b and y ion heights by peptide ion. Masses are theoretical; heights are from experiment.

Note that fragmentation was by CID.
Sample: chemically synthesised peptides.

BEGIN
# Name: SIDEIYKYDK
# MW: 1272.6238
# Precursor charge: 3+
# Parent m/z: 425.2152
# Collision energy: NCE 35
      m/z Intensity annotation
-----------------------------
  131.574         1     y2^2+
  147.113         1        y1
  201.123         4        b2
  213.105         1     y3^2+
  262.140         1        y2
  277.153         1     y4^2+
  316.150         1        b3
  358.684         1     y5^2+
  425.203         1        y3
  425.221         1     b7^2+
  445.193         1        b4
  479.748         1     y7^2+
  537.261       100     y8^2+
  553.298         1        y4
  558.277         1        b5
  564.266         1     b9^2+
  593.803         2     y9^2+
  716.361         1        y5
  721.340         1        b6
  829.445         1        y6
  849.435         1        b7
  958.488         1        y7
 1012.499         1        b8
 1073.515         1        y8
END

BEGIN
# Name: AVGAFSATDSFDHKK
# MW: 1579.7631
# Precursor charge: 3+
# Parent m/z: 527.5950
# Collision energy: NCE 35
      m/z Intensity annotation
-----------------------------
  147.113         1        y1
  171.113        18        b2
  206.637         1     y3^2+
  228.134         3        b3
  264.150         1     y4^2+
  275.208         1        y2
  299.171         5        b4
  337.685         1     y5^2+
  381.201         1     y6^2+
  412.267         2        y3
  438.714         1     y7^2+
  446.240         2        b5
  489.238         1     y8^2+
  527.294         1        y4
  533.272         1        b6
  568.273         5    y10^2+
  604.309         1        b7
  641.807        23    y11^2+
  653.789         1    b13^2+
  674.362         1        y5
  705.836       100    y13^2+
  717.836         1    b14^2+
  755.370         3    y14^2+
  761.394         1        y6
  820.384         1        b9
  876.421         1        y7
  907.416         1       b10
  977.469         1        y8
 1048.506         1        y9
 1054.484         1       b11
 1135.538         1       y10
 1169.511         1       b12
 1282.606         1       y11
END

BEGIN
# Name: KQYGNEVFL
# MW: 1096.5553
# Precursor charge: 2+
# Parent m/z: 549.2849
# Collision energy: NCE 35
      m/z Intensity annotation
-----------------------------
  239.126         2     b4^2+
  257.161         2        b2
  279.170        60        y2
  296.148         1     b5^2+
  360.669         1     b6^2+
  378.239         5        y3
  410.203         8     b7^2+
  420.224         5        b3
  477.246         2        b4
  483.738        60     b8^2+
  507.281         3        y4
  591.289         4        b5
  621.324         1        y5
  678.346         4        y6
  720.331        12        b6
  819.400       100        b7
  841.409         7        y7
  966.468        31        b8
  969.468         1        y8
END

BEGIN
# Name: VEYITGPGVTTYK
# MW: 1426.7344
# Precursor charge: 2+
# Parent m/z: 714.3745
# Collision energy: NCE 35
      m/z Intensity annotation
-----------------------------
  229.118        12        b2
  310.176         3        y2
  383.211         1     y7^2+
  392.182        32        b3
  411.224         5        y3
  462.245         1     y9^2+
  505.266        28        b4
  512.271        30        y4
  518.787         1    y10^2+
  600.319        44    y11^2+
  606.313        25        b5
  611.340         4        y5
  663.335        27        b6
  664.840         3    y12^2+
  668.361         1        y6
  760.388         1        b7
  765.414        46        y7
  817.409         1        b8
  822.436        95        y8
  916.477        24        b9
  923.483       100        y9
 1017.525         6       b10
 1036.567        22       y10
 1118.573        10       b11
 1199.631        23       y11
 1281.636         6       b12
 1328.673         1       y12
END

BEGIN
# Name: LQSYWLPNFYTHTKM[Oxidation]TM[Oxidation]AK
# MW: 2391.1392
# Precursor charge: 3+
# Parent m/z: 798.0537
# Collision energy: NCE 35
      m/z Intensity annotation
-----------------------------
  242.150         7        b2
  307.138         1     y5^2+
  329.182         3        b3
  365.185         1        y3
  371.185         1     y6^2+
  421.709         1     y7^2+
  466.233         1        y4
  490.239         1     y8^2+
  492.245         3        b4
  540.762         1     y9^2+
  613.268         2        y5
  622.294         2    y10^2+
  678.325         8        b5
  695.828         6    y11^2+
  741.363         7        y6
  775.875        16    b12^2+
  791.409         4        b6
  801.376         6    y13^2+
  826.399         5    b13^2+
  842.411         3        y7
  857.918        59    y14^2+
  888.461         2        b7
  950.958       100    y15^2+
  963.964         1    b15^2+
  979.470         5        y8
 1002.504         2        b8
 1014.488         1    b16^2+
 1032.490        70    y16^2+
 1080.518         4        y9
 1088.005         2    b17^2+
 1140.035         2    y18^2+
 1149.573         1        b9
 1243.581        14       y10
 1312.636         1       b10
 1390.649         1       y11
 1413.684         1       b11
 1601.745         1       y13
END

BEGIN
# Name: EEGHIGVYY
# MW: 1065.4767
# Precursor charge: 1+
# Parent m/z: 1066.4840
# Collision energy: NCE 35
      m/z Intensity annotation
-----------------------------
  316.114         1        b3
  345.145         2        y2
  444.213         1        y3
  453.173        10        b4
  501.234         1        y4
  566.257        30        b5
  614.318         7        y5
  623.278        12        b6
  722.347       100        b7
  751.377         7        y6
  808.399        20        y7
  885.410        84        b8
  937.441         4        y8
END

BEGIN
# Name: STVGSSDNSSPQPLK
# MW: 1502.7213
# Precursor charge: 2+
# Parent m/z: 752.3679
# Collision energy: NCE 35
      m/z Intensity annotation
-----------------------------
  260.197         2        y2
  288.155         1        b3
  345.177         4        b4
  357.250        53        y3
  432.209         4        b5
  485.308         3        y4
  519.241         2        b6
  536.767         1    y10^2+
  580.283         4    y11^2+
  582.361        67        y5
  608.794        19    y12^2+
  634.268         8        b7
  658.328       100    y13^2+
  669.393        34        y6
  708.852         3    y14^2+
  756.425         1        y7
  835.343         9        b9
  870.468        19        y8
  922.375        19       b10
  985.495        19        y9
 1019.428         2       b11
 1072.527        34       y10
 1147.486        38       b12
 1159.559        19       y11
 1216.580        42       y12
 1244.539         1       b13
 1315.649         3       y13
 1357.623        17       b14
END

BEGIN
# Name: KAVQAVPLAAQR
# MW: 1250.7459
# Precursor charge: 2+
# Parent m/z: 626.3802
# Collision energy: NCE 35
      m/z Intensity annotation
-----------------------------
  175.119         1        y1
  200.139         2        b2
  299.190         9     b6^2+
  299.208         9        b3
  303.178         2        y2
  328.198         1     y6^2+
  347.716         1     b7^2+
  374.215         4        y3
  413.251         1     y8^2+
  427.266         2        b4
  445.252         3        y4
  475.295        18    b10^2+
  477.280         1     y9^2+
  498.303         7        b5
  526.814         3    y10^2+
  539.324         1    b11^2+
  558.336         2        y5
  562.333         7    y11^2+
  597.372        35        b6
  655.389       100        y6
  694.425         1        b7
  754.457        27        y7
  807.509         2        b8
  825.494        32        y8
  878.546         5        b9
  949.583         3       b10
  953.553        26        y9
 1052.621        15       y10
 1077.641         3       b11
 1123.658        14       y11
END

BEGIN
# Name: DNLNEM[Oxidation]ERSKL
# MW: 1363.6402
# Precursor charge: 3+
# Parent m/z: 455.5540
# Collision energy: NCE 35
      m/z Intensity annotation
-----------------------------
  132.102         1        y1
  174.118         2     y3^2+
  230.077        34        b2
  252.169         3     y4^2+
  260.197         1        y2
  316.690         6     y5^2+
  343.161        10        b3
  347.229         2        y3
  454.729         1     y7^2+
  503.330        19        y4
  509.717         4     b8^2+
  511.750       100     y8^2+
  553.233         3     b9^2+
  568.292        93     y9^2+
  586.247         3        b5
  617.280        22    b10^2+
  632.373         3        y5
  733.282         1        b6
  779.408         2        y6
  862.325         1        b7
  908.451         1        y7
 1018.426         1        b8
 1105.458         1        b9
END

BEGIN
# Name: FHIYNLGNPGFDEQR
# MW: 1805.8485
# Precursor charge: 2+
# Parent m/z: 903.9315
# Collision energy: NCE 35
      m/z Intensity annotation
-----------------------------
  285.135        13        b2
  303.178         3        y2
  398.219        20        b3
  423.219         1     b7^2+
  432.220         7        y3
  480.240         1     b8^2+
  481.720         1     y8^2+
  510.231         1     y9^2+
  547.247         7        y4
  557.277         1    b10^2+
  561.282         6        b4
  623.794         1    y11^2+
  675.325        10        b5
  688.325         1    b12^2+
  694.315         4        y5
  705.326         1    y12^2+
  751.337         5        y6
  761.868         3    y13^2+
  788.409        36        b6
  816.876         1    b14^2+
  830.397        13    y14^2+
  845.430        13        b7
  848.390       100        y7
  959.473        61        b8
  962.433        17        y8
 1019.454        66        y9
 1056.526         2        b9
 1113.548         3       b10
 1132.538        21       y10
 1246.581        29       y11
 1260.616         8       b11
 1375.643        11       b12
 1409.644        49       y12
 1504.686         7       b13
 1522.729        37       y13
 1632.744         3       b14
 1659.787         1       y14
END